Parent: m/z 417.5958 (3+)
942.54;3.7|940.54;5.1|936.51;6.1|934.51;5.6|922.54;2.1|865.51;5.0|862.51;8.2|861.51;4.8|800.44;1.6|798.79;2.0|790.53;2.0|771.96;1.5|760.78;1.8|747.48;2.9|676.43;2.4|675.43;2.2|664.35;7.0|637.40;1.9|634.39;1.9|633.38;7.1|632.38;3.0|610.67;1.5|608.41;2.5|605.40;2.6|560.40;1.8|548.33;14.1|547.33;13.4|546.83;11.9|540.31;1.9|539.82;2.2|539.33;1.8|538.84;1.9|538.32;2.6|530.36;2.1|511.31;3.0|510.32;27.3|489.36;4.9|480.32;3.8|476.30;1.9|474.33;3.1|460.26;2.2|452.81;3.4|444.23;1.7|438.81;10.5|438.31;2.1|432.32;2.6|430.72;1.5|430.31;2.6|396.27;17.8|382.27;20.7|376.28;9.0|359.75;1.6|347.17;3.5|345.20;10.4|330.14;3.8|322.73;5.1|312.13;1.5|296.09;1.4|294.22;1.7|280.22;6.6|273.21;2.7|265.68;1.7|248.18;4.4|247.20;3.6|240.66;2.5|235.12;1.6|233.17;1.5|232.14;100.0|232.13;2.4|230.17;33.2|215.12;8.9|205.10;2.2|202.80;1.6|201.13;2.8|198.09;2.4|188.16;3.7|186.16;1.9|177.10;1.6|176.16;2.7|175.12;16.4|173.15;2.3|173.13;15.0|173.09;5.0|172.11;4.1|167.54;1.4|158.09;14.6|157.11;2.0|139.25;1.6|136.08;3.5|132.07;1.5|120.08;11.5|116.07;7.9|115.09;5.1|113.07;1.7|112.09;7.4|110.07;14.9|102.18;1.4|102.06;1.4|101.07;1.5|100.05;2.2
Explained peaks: [(175.12, "y1 +R"), (232.14, "y2 +G"), (347.17, "y3 +D"), (460.26, "y4 +I"), (664.35, "y6 +GF"), (294.22, "b1^2 +[TMT6plex]-K[TMT6plex]"), (322.73, "b2^2 +G"), (396.27, "b3^2 +F"), (452.81, "b4^2 +I"), (510.32, "b5^2 +D"), (538.84, "b6^2 +G"), (157.11, "y1-H2O"), (158.09, "y1-NH3"), (215.12, "y2-NH3"), (330.14, "y3-NH3"), (112.09, "imm. R-NH3"), (120.08, "imm. F"), (230.17, "whole tag")]
Putative IDs: {"[TMT6plex]-K[TMT6plex]GFIDGR": "99%"}
PTMs: a TMT 6/10/11-plex tag on the N-terminus and a TMT 6/10/11-plex tag on K1
Formula: C51[13C]8H97N13[15N]2O14
Matched intensity: 45%
Bond coverage: 6 of 6
Source protein: Desmoplakin (Dsp, E9Q557)
Residues: 2765-2771
Precursor neutral mass: 1249.766 Da

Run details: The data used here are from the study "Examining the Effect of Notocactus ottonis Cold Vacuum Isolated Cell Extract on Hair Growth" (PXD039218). Sample details: organism: Mus musculus; material: skin; treatment: vehicle (propylene glycol, ethanol, water); time: 1 week; fraction: 4. Proteins were cut into peptides with trypsin. Fragment spectra were generated by HCD and measured on Q Exactive.